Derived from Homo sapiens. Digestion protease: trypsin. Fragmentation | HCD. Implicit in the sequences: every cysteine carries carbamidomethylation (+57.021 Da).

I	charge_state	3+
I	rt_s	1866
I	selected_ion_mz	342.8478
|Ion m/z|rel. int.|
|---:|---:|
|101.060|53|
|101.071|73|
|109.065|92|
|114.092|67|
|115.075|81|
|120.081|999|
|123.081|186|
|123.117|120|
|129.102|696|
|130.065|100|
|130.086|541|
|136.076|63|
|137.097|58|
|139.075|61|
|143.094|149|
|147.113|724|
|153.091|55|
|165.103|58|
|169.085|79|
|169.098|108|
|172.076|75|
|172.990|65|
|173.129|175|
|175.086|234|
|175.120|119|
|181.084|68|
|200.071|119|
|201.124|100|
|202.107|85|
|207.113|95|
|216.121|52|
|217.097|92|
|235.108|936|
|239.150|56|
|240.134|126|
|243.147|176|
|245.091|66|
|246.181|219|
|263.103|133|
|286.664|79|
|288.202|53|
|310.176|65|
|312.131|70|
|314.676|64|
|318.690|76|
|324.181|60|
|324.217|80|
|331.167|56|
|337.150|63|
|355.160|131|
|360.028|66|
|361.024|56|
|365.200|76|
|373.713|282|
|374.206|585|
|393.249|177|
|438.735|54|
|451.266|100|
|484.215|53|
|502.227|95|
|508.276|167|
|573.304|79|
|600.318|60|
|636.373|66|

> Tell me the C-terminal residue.
K = lysine.

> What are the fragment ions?
101.071: imm(Q)
120.081: imm(F)
129.102: y1-H2O+
130.086: y1-NH3+
147.113: y1+
235.108: a2+
245.091: b2-H2O+
246.181: y2+
263.103: b2+
310.176: y5-NH3++
318.690: y5++
373.713: y6-H2O++
374.206: y6-NH3++
393.249: y3+
502.227: b4-NH3+
508.276: y4+
636.373: y5+

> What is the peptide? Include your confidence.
{"DFQKDFVK": "99%"}

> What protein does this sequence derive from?
General transcription factor II-I (GTF2I, P78347), residues 71 to 78.

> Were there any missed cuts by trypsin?
1, after K4.

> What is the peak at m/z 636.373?
The ion y5+ accounts for m/z 636.373: the last 5 residues (KDFVK), charge 1+.

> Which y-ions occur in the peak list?
y1, y2, y3, y4 and y5.